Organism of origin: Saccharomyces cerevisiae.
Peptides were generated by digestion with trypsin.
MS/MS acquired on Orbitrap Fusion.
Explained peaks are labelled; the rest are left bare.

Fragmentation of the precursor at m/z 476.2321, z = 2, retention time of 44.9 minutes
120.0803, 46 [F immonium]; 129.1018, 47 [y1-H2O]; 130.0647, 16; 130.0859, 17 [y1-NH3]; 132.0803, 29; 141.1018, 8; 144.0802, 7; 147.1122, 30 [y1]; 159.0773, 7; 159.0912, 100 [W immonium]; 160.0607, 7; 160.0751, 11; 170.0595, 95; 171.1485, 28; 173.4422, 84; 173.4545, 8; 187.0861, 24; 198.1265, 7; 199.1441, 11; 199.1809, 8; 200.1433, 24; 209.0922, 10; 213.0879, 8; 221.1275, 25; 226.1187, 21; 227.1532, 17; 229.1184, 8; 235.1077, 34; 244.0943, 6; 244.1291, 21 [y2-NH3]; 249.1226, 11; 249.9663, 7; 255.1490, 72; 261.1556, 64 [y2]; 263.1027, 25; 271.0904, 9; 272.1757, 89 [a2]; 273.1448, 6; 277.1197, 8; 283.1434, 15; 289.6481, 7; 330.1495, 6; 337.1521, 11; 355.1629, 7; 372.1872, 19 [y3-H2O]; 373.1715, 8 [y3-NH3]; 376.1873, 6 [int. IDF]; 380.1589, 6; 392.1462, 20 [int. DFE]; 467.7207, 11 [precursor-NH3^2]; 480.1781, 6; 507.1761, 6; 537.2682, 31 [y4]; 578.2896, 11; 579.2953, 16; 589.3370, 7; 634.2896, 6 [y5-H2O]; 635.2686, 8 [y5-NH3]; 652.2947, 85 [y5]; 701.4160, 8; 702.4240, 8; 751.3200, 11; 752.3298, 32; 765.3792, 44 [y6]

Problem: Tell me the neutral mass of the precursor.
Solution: With 1.00728 as the proton mass, (m/z − 1.00728) × 2 = 950.450 Da.

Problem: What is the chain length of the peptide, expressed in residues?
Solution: Length: 7 residues.

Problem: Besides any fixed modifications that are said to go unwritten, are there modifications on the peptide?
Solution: Nope.

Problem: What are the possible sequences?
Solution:
1. WIDFENK: 0.98

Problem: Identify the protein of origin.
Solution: Translation machinery-associated protein 64 (TMA64, Q04600), residues 552 to 558.

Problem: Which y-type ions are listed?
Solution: y1, y2, y4, y5 and y6.

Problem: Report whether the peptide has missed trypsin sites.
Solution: Zero missed sites.